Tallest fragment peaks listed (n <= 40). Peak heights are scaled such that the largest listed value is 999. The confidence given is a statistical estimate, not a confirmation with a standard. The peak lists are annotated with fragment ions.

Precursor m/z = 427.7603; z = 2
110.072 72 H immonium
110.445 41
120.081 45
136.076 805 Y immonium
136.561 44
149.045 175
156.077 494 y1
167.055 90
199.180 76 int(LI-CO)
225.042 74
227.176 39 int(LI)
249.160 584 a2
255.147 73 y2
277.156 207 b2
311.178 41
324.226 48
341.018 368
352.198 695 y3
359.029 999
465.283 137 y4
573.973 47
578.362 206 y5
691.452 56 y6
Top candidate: YLILPVH
Assignment confidence: confident
PTMs: none; Monoisotopic mass: 853.5062 Da; Error: -0.1 ppm; Source protein: ATP-dependent RNA helicase DHX30 (DHX30, Q7L2E3); Protein positions: 699-705; Species: Homo sapiens; Observed mass: 853.506 Da; Termini: one end was not made by the enzyme; Residues whose order the peaks leave open: none

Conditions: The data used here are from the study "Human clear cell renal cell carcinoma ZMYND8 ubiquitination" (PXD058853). Organism: Homo sapiens. Experimental condition: strain: HEK293T; material: cell lysate immunoprecipitate; genotype: overexpression of tagged ZMYND8, ubiquitin and SPOP. Enzyme used for proteolysis: trypsin. Instrument of acquisition: LTQ Orbitrap Elite. Peaks come from MaxQuant's processed lists, in which most multiply charged fragments are given as 1+.